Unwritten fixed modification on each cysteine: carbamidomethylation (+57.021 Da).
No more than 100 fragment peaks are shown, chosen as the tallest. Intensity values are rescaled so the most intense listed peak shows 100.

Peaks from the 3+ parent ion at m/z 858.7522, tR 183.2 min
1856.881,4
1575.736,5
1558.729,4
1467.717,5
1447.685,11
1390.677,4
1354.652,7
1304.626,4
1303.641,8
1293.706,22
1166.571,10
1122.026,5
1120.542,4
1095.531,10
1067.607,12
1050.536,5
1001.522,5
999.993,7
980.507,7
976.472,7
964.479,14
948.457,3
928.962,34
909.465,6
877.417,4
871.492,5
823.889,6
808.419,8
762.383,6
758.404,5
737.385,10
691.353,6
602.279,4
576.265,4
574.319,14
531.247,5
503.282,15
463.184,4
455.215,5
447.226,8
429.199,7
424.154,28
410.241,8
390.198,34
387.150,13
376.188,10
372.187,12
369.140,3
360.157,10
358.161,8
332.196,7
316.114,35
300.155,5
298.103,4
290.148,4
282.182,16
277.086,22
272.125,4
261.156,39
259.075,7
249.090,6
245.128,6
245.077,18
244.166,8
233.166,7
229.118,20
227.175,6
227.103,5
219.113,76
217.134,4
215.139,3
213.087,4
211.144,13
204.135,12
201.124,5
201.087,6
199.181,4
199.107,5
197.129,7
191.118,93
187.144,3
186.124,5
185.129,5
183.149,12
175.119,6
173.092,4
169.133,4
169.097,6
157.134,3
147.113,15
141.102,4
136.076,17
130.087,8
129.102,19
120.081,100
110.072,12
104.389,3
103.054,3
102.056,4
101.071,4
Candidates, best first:
#1 AFLDEAAPLAQGSHADATAYAIEGGK | secure
Modifications: none
Elemental formula: C113H172N30O39
Calculated mass: 2573.2398 Da
Mass error: -2.0 ppm
Explained intensity: 75%
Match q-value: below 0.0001
Protein: Malate synthase G (glcB, Q7WR61)
Taxon: Bordetella bronchiseptica
Precursor neutral mass: 2573.235 Da
Labelled peaks: Imm-Q 101.07, Imm-E 102.06, Imm-H 110.07, Imm-F 120.08, y(1)-H2O 129.10, y(1)-NH3 130.09, Imm-Y 136.08, int AP-CO 141.10, y(1) 147.11, int LA-CO 157.13, int AP 169.10, int AT 173.09, int PL-CO 183.15, int LA 185.13, y(2)-H2O 186.12, a(2) 191.12, int EA 201.09, int LD-CO 201.12, y(2) 204.14, int PL 211.14, b(2) 219.11, int LD 229.12, int DE 245.08, y(3) 261.16, int EAA 272.13, int APL 282.18, int DEA-H2O 298.10, int IEG 300.16, int DEA 316.11, b(3) 332.20, int LDE 358.16, y(4)-H2O 372.19, int FLD 376.19, int DEAA 387.15, y(4) 390.20, int PLAQ 410.24, int LDEA 429.20, b(4) 447.23, y(5) 503.28, y(6) 574.32, b(5) 576.27, y(7) 737.39, y(8) 808.42, y(17) 2+ 823.89, y(9) 909.47, y(19) 2+ 928.96, y(20) 2+ 964.48, y(10) 980.51, y(21) 2+ 999.99, y(11) 1095.53, y(23) 2+ 1122.03, y(12) 1166.57, y(13) 1303.64, y(14) 1390.68, y(15) 1447.69, y(16)-NH3 1558.73, y(16) 1575.74
Likely also present: M[Oxidation]EFPEPVISQAVEPK [z=2] - y(2) 244.17, b(2) 277.09, b(3) 424.15, y(7) 758.40, y(8) 871.49, y(10) 1067.61, y(12) 1293.71

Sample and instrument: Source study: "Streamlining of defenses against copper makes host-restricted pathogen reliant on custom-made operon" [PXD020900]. This sample is of Bordetella bronchiseptica origin. Sample conditions: material: cells; medium: Stainer-Scholte medium. Cleaved with trypsin. The instrument was Q Exactive.